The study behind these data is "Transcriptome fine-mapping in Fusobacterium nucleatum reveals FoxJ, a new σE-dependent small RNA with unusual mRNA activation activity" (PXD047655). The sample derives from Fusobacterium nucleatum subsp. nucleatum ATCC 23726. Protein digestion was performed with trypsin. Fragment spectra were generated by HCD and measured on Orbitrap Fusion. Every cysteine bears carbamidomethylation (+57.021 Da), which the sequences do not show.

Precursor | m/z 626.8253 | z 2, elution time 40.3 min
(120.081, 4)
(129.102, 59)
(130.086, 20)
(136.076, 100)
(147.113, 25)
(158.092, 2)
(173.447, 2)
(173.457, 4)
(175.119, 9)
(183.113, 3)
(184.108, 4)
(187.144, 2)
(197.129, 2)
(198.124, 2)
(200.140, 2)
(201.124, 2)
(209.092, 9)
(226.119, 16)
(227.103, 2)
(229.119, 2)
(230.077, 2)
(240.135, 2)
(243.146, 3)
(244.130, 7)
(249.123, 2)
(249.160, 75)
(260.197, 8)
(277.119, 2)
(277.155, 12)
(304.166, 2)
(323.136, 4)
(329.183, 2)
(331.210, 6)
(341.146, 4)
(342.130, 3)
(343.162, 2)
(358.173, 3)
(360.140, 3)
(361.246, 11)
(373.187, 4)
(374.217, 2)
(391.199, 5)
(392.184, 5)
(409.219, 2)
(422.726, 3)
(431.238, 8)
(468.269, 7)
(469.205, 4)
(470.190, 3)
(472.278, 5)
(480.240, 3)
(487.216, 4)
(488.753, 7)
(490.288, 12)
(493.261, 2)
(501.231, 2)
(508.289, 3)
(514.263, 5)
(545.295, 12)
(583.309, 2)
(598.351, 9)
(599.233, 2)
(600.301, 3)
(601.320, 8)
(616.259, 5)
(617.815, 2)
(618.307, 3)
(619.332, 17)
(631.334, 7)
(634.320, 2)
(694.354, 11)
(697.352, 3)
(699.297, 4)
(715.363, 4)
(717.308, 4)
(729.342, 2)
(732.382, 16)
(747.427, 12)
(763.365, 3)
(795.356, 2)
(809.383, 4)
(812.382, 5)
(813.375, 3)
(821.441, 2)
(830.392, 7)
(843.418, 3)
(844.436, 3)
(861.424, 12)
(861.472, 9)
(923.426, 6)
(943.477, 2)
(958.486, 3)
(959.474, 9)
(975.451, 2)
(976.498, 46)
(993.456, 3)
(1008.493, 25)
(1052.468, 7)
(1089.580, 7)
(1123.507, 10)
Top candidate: YLDNKEETLK, high, 99%
Chemical formula: C55H89N13O20; Precursor error: +1.1 ppm; Matched intensity: 64%; From protein: Oligoendopeptidase, M3 family (HMPREF0397_0887, D5RCF2); Position in protein: 502-511; Taxon: Fusobacterium nucleatum; Observed mass: 1251.636 Da
Assigned peaks: imm Y at 136.076; a2 at 249.160; y1-H2O at 129.102; y8 at 976.498; y1 at 147.113; y1-NH3 at 130.086; y5 at 619.332; y9++ at 545.295; b2 at 277.155; y6 at 747.427; y4 at 490.288; y3 at 361.246; y8-NH3 at 959.474; y7 at 861.472; y2 at 260.197; y7++ at 431.238; y5-H2O at 601.320; y8++ at 488.753; y9 at 1089.580; y4-H2O at 472.278; b3 at 392.184; DNKE internal at 487.216; NK internal at 243.146; y7-NH3 at 844.436; EET-H2O internal at 342.130; b6 at 763.365; y8-NH3++ at 480.240; y8-H2O at 958.486; y7-NH3++ at 422.726; DNK internal at 358.173; EET internal at 360.140; b8 at 993.456; LD-CO internal at 201.124; NKEE internal at 501.231; LD internal at 229.119; DN internal at 230.077; LDN internal at 343.162; b8-H2O at 975.451; b5 at 634.320; p-H2O++ at 617.815; y6++ at 374.217